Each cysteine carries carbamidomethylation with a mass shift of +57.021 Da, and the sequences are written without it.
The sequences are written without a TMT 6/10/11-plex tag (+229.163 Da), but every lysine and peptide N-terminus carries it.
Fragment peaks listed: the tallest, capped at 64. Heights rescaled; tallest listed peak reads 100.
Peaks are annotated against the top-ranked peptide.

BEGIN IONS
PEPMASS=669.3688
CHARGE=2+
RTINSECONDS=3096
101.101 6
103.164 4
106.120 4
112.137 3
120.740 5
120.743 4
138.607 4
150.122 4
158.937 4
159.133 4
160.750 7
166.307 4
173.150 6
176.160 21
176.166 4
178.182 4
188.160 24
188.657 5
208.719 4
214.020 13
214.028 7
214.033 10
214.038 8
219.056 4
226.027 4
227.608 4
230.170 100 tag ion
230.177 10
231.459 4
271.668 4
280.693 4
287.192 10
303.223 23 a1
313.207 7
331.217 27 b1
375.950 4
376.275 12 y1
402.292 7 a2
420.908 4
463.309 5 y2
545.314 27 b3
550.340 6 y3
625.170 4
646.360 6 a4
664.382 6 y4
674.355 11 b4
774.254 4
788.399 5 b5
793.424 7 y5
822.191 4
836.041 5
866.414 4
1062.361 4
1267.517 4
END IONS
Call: TVDENSSK
Reliability: 0.99
Modifications: only the fixed ones
Formula: C50[13C]8H98N12[15N]2O21
Intensity explained: 50%
Cleavages seen: 6 of 7
Residues whose order the peaks leave open: V2-D3

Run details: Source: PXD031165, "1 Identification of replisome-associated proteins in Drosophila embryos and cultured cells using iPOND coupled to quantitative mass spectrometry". Organism: Drosophila melanogaster. Experimental condition: material: whole embryos; time: 3-5 h after egg laying (post-MZT); extract: iPOND streptavidin pull-down of EdU-labelled nascent chromatin; multiplexed conditions: EdU pulse and thymidine chase replicates. Cleaved with trypsin. Fragmentation type: HCD.